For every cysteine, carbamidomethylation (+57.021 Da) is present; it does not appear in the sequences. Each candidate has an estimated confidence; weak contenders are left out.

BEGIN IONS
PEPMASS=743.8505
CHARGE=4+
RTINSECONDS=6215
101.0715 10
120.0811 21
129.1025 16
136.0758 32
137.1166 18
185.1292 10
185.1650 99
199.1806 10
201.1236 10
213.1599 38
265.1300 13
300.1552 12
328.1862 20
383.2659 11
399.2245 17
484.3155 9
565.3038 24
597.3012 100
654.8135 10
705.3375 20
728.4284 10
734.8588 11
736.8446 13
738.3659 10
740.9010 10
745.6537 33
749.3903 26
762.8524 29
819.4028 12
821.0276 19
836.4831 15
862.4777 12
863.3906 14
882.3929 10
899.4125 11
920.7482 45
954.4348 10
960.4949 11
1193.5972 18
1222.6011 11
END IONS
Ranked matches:
  LVDAICDKMSDSLDTDPSM[+15.9949]LGSSKNTR	90%
Theoretical neutral mass: 2971.3573 Da
Protein's organism: Homo sapiens
Observed mass: 2971.373 Da
Order not fixed by the main ion series: L1-V2, C6-S12, P17-M19, G21-R27
Explained peaks: AI internal = 185.1292 | a2 = 185.1650 | SL internal = 201.1236 | b2 = 213.1599 | DAI internal = 300.1552 | b3 = 328.1862 | b4 = 399.2245 | y11-CH4SO++ = 565.3038 | y11++ = 597.3012 | y12++ = 654.8135 | y13++ = 705.3375 | y7 = 749.3903 | y14++ = 762.8524 | y15++ = 819.4028 | y22+++ = 821.0276 | y8 = 862.4777 | y24+++ = 882.3929 | y25+++ = 920.7482 | y11 = 1193.5972

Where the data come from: Species sampled: Homo sapiens. Sample details: material: prostate tissue, FFPE radical prostatectomy; extract: whole cell protein extract, FASP digest; method: super-SILAC spike-in, SAX fractionation, Q Exactive. Protease: trypsin. The peptide ions were fragmented by HCD.